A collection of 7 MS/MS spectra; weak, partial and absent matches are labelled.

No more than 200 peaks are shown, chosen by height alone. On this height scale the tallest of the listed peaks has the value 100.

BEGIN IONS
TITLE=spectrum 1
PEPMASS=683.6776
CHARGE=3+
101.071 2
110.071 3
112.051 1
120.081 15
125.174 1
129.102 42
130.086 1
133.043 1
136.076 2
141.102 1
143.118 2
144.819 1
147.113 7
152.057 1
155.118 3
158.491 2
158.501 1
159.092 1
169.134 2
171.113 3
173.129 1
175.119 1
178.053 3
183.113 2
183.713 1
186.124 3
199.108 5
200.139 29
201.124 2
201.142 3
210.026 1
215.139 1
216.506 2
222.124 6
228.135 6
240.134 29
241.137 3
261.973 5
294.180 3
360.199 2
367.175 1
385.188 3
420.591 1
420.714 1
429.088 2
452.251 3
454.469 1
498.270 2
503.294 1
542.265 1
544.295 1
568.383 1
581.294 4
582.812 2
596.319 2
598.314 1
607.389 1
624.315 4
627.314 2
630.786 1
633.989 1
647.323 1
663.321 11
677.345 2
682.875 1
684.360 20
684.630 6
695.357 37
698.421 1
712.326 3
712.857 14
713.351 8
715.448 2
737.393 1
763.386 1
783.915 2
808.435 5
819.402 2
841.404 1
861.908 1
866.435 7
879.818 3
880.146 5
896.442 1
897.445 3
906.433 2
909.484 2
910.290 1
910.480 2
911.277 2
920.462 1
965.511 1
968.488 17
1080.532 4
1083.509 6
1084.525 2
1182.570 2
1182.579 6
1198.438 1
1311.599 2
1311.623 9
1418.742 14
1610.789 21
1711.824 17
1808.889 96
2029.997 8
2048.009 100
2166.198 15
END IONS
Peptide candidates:
  LSGHGHSMVITDLPGVGESR (strong)
Interpreted peaks: immonium H = 110.07 | a2 = 173.13 | y1 = 175.12 | b2-H2O = 183.11 | b2 = 201.12 | b3-H2O = 240.13 | b3-H2O isotope = 241.14 | y16-NH3^2+ = 819.40 | y17^2+ = 896.44 | b9 = 906.43 | y19^2+ = 968.49

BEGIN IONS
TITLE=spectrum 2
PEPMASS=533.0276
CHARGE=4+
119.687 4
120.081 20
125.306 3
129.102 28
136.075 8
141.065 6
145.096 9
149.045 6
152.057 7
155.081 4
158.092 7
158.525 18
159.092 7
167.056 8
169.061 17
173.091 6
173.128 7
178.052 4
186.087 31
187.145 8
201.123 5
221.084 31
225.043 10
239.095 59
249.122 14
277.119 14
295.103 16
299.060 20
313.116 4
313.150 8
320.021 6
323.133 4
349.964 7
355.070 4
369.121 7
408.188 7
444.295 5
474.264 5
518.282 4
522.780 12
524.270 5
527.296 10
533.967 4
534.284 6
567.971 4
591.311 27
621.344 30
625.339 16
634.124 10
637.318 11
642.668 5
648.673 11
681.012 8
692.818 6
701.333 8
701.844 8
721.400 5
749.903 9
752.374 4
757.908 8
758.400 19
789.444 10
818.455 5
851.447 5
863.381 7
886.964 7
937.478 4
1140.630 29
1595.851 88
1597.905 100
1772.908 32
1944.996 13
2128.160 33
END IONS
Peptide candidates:
  ANATAWLKDNPETAKEIEK (strong)
Interpreted peaks: y1-H2O = 129.10 | a2 = 158.09 | immonium W = 159.09 | b2-NH3 = 169.06 | b2 = 186.09 | y8^2+ = 474.26 | y4 = 518.28 | y9^2+ = 522.78 | y15^3+ = 591.31 | y11^2+ = 637.32 | y17^3+ = 648.67 | y13^2+ = 757.91 | y7 = 818.46

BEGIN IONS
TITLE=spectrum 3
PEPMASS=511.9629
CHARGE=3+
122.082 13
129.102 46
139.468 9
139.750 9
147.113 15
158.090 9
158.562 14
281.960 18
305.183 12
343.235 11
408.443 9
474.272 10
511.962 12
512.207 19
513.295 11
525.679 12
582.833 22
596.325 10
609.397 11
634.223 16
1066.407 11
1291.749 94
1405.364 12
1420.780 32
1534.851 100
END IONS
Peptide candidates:
  LEKARPAEQPAPVK (strong)
Interpreted peaks: y1-H2O = 129.10 | y1 = 147.11 | y3 = 343.24 | p^3+ = 511.96 | b11^2+ = 596.33 | y12 = 1291.75 | y13 = 1420.78

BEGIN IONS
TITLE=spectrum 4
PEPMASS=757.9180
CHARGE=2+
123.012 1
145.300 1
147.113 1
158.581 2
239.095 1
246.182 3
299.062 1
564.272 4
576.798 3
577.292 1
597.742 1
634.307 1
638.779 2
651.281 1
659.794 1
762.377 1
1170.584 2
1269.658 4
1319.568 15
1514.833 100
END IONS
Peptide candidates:
  IQQQQRETSAVVK (strong)
Interpreted peaks: y1 = 147.11 | y2 = 246.18 | b10-H2O^2+ = 576.80 | b10-NH3^2+ = 577.29 | b10 = 1170.58 | b11 = 1269.66 | p = 1514.83

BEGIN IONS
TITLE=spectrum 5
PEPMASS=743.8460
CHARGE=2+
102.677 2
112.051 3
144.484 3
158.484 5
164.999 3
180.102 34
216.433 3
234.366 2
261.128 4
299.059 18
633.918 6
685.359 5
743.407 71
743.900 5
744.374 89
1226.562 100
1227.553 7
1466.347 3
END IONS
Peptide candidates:
  LM[Oxidation]PGEEEVAENPR (weak)
Interpreted peaks: b2 = 261.13 | y6 = 685.36 | y11 = 1226.56

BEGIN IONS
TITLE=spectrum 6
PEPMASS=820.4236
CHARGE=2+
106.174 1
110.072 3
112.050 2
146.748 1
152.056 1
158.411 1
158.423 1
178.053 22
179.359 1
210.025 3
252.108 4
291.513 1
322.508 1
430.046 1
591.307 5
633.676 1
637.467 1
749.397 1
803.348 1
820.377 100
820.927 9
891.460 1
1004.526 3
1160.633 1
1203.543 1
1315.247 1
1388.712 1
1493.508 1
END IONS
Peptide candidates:
  HNIDGVIATNTTLDR (strong)
Interpreted peaks: immonium H = 110.07 | b2 = 252.11 | b7 = 749.40 | y8 = 891.46 | y9 = 1004.53 | y11 = 1160.63 | y13 = 1388.71

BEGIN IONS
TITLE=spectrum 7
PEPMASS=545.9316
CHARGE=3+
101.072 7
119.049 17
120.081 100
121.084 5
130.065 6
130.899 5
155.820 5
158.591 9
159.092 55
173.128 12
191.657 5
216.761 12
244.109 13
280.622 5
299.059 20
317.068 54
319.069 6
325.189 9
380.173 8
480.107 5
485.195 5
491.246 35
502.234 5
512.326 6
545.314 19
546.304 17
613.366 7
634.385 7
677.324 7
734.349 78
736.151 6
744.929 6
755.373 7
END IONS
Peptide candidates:
  LTQPEWFGWSQEK (strong)
Interpreted peaks: immonium Q = 101.07 | immonium F = 120.08 | immonium F isotope = 121.08 | immonium W = 159.09 | internal-GW = 244.11 | b3-H2O = 325.19 | y4 = 491.25 | y5 = 677.32 | y6 = 734.35 | b6 = 755.37

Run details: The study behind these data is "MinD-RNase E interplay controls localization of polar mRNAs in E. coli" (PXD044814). Sample organism: Escherichia coli. Cleavage enzyme: trypsin. Acquisition instrument: Q Exactive Plus. Fragments with a clear isotope pattern were recalculated as singly charged ions.